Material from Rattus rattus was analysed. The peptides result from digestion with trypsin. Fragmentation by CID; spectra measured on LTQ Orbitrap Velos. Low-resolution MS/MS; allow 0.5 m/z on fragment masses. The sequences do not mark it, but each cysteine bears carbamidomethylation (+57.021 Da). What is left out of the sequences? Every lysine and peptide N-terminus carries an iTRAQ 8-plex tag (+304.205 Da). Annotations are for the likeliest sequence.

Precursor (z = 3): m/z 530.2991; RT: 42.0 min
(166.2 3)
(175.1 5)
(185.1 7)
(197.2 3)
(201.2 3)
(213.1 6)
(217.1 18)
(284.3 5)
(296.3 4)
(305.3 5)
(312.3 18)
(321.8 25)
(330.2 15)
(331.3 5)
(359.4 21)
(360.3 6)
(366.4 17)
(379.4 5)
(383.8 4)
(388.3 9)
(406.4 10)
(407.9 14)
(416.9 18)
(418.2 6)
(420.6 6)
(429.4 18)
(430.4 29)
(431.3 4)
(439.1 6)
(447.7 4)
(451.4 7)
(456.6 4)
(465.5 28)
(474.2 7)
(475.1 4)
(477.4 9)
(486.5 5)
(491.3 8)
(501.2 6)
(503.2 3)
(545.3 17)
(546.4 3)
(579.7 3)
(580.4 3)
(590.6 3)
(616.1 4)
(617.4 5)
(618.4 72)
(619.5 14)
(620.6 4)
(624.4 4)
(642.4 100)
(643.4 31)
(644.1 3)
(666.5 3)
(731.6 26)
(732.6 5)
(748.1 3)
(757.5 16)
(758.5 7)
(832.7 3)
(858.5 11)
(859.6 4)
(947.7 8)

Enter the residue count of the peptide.
A total of 12 residues.

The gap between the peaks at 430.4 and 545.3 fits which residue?
The gap is 114.9, which matches aspartate (D), residue mass 115.0.

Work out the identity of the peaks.
- 359.4: y3
- 430.4: y4
- 545.3: y5
- 642.4: y6
- 321.8: y6++
- 757.5: y7
- 379.4: y7++
- 858.5: y8
- 486.5: y9++
- 406.4: b1
- 618.4: b3
- 731.6: b4
- 366.4: b4++
- 832.7: b5
- 416.9: b5++
- 947.7: b6
- 580.4: b8++
- 624.4: y6-H2O
- 477.4: y9-H2O++
- 465.5: b6-H2O++
- 590.6: a3
- 360.3: y3 13C
- 431.3: y4 13C
- 546.4: y5 13C
- 619.5: b3 13C
- 643.4: y6 13C
- 732.6: b4 13C
- 758.5: y7 13C
- 859.6: y8 13C

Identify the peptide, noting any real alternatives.
TLVLTDPDAPSR, 99%

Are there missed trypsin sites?
There are none.